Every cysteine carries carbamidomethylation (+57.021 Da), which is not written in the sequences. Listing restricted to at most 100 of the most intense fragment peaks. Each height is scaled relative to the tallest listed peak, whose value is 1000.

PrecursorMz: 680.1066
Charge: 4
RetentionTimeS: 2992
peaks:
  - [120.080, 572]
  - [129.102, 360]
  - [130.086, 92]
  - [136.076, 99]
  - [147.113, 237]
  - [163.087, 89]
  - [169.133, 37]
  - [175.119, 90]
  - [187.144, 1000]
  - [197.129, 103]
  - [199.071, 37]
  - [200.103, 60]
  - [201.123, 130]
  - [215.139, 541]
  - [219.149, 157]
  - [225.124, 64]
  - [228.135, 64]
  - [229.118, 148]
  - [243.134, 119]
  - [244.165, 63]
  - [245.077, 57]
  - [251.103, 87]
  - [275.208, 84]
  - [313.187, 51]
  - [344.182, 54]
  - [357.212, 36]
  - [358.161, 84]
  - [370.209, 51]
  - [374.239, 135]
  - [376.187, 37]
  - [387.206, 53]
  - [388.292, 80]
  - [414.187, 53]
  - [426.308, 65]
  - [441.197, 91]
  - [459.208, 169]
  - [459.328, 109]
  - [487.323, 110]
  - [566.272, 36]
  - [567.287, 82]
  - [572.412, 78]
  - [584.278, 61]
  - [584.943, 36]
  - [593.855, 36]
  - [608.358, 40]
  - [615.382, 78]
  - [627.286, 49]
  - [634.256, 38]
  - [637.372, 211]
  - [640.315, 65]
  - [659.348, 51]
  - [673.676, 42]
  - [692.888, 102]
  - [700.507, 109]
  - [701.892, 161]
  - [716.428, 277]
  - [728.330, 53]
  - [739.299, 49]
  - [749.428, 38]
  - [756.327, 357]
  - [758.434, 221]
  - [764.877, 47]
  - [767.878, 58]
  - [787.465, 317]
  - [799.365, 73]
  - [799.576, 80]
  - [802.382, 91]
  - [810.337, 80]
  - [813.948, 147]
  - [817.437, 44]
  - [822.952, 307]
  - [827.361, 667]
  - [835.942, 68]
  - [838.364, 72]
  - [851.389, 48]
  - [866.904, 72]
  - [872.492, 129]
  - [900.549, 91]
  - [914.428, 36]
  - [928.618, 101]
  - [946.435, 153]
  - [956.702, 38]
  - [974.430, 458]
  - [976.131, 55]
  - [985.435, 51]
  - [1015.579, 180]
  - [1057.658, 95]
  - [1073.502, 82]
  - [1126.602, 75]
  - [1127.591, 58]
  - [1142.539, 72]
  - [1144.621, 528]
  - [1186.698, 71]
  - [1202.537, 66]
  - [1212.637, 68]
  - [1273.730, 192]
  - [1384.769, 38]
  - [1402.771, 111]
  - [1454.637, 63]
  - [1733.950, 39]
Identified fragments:
- y1 +K, 147.11
- y2 +K, 275.21
- y3 +L, 388.29
- y4 +A, 459.33
- y5 +L, 572.41
- y6 +K, 700.51
- y7 +V, 799.58
- y8 +E, 928.62
- y9 +E, 1057.66
- y10 +E, 1186.70
- y10²⁺, 593.86
- y11 +S, 1273.73
- y11²⁺, 637.37
- y12 +E, 1402.77
- y12²⁺, 701.89
- y13²⁺ +L, 758.43
- y14²⁺ +E, 822.95
- y15²⁺ +V, 872.49
- b6, 627.29
- b7 +E, 756.33
- b8 +A, 827.36
- b8²⁺, 414.19
- b9 +F, 974.43
- b10 +V, 1073.50
- b11 +E, 1202.54
- y1-H2O, 129.10
- y1-NH3, 130.09
- y12-H2O, 1384.77
- y12-H2O²⁺, 692.89
- y13-H2O²⁺, 749.43
- y14-H2O²⁺, 813.95
- b7-NH3, 739.30
- b8-NH3, 810.34
- a7, 728.33
- a8, 799.37
- a9, 946.44
- int(VE-CO), 201.12
- int(EL-CO), 215.14
- int(EL-H2O), 225.12
- int(VE), 229.12
- int(EL), 243.13
- int(EVK), 357.21
- int(EEV), 358.16
- int(FVE), 376.19
- int(KLAL), 426.31
- int(ELES), 459.21
- imm. F, 120.08
Interpretation: [Carbamyl]-EGRPSGEAFVELESEEEVKLALKK (firm, 99%)
Mods: carbamylation on the N-terminus
Elemental formula: C118H193N31O42
Calculated monoisotopic mass: 2716.3919 Da
Error: +2.0 ppm
Backbone bonds with an ion: 18 of 23
Protein's organism: Homo sapiens
Precursor neutral mass: 2716.397 Da

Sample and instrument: The sample originates from Homo sapiens. Recorded for this sample: clinical group: histologically normal; time: fetal; material: testis; extract: basic reversed-phase peptide fractionation; method: basic reversed-phase fractionation, LTQ Orbitrap Elite; fraction: 26. Proteins were digested with trypsin. Peptides were fragmented with HCD.